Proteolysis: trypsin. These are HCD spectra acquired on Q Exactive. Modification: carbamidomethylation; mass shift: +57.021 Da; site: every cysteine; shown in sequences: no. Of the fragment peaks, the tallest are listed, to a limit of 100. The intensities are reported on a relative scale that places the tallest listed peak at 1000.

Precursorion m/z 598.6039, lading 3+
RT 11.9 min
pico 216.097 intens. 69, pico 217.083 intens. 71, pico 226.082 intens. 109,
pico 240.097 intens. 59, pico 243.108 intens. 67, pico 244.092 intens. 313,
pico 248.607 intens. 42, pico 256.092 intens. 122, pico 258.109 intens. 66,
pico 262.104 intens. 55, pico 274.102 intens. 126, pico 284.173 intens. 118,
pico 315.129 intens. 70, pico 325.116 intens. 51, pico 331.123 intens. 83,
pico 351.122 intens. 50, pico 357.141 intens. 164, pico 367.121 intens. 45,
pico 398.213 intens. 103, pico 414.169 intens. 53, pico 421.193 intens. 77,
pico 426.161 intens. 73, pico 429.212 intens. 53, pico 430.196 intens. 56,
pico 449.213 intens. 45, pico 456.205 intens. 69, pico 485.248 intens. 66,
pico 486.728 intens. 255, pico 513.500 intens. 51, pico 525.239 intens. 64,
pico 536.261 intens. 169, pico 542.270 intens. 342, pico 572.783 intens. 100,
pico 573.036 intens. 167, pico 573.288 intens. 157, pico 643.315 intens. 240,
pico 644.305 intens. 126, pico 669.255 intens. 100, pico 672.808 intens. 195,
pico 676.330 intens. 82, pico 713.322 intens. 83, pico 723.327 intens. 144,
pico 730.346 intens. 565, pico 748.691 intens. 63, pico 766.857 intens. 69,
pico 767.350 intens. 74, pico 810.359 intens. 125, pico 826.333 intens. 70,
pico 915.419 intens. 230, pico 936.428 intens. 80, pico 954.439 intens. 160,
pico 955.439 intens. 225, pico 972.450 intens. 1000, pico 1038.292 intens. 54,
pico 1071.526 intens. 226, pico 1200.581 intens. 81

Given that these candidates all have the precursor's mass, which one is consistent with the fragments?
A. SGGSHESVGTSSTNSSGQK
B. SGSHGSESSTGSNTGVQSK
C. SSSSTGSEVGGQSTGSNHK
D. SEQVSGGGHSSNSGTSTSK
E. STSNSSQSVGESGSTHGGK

Option C: SSSSTGSEVGGQSTGSNHK.

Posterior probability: 0.99
Assigned peaks:
| m/z | ion |
|---|---|
| 216.097 | int(QS) |
| 217.083 | int(SE) |
| 243.108 | int(GGQ) |
| 244.092 | b(3)-18 |
| 256.092 | int(GSE-18) |
| 262.104 | b(3) |
| 274.102 | int(GSE) |
| 284.173 | y(2) |
| 331.123 | b(4)-18 |
| 398.213 | y(3) |
| 421.193 | y(8)-17^2 |
| 449.213 | y(9)-18^2 |
| 485.248 | y(4) |
| 486.728 | y(10)^2 |
| 525.239 | y(5)-17 |
| 536.261 | y(11)^2 |
| 542.270 | y(5) |
| 643.315 | y(6) |
| 644.305 | y(13)^2 |
| 672.808 | y(14)^2 |
| 713.322 | y(7)-17 |
| 723.327 | y(15)^2 |
| 730.346 | y(7) |
| 766.857 | y(16)^2 |
| 810.359 | y(17)^2 |
| 915.419 | y(9) |
| 954.439 | y(10)-18 |
| 955.439 | y(10)-17 |
| 972.450 | y(10) |
| 1071.526 | y(11) |
| 1200.581 | y(12) |